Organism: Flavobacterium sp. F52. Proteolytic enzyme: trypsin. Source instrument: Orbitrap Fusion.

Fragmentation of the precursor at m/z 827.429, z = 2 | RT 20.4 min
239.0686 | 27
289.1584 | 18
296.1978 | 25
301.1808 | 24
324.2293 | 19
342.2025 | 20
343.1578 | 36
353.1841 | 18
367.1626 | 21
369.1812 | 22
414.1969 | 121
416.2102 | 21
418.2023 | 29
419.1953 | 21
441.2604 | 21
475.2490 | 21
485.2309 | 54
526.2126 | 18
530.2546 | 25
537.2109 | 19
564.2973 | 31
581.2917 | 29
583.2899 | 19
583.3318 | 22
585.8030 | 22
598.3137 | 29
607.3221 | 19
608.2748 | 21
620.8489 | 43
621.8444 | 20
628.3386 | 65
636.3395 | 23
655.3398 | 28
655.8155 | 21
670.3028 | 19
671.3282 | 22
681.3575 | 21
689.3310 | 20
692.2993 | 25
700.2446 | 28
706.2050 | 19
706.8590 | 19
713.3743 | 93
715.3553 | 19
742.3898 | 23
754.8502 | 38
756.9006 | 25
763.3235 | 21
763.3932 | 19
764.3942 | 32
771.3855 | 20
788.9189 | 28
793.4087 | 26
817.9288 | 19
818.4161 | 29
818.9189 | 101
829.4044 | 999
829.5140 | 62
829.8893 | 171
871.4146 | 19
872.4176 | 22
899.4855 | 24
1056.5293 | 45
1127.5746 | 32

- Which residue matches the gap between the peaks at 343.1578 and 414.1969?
  The gap equals 71.0391 and corresponds to alanine (A), which has a residue mass of 71.0371.

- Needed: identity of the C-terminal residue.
  R = arginine.

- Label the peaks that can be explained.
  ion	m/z
y(2)	289.1584
y(3)	418.2023
y(5)	628.3386
y(6)	742.3898
y(7)	871.4146
y(9)	1056.5293
y(10)	1127.5746
y(10)++	564.2973
y(13)++	713.3743
b(3)	343.1578
b(4)	414.1969
b(6)	598.3137
b(7)	655.3398
b(6)-NH3	581.2917
prec-H2O++	818.4161
prec-NH3++	818.9189

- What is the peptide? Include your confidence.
  IDNALAGKENPIENR
ID confidence: 99%

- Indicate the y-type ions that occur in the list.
  y2, y3, y5, y6, y7, y9, y10 and y13.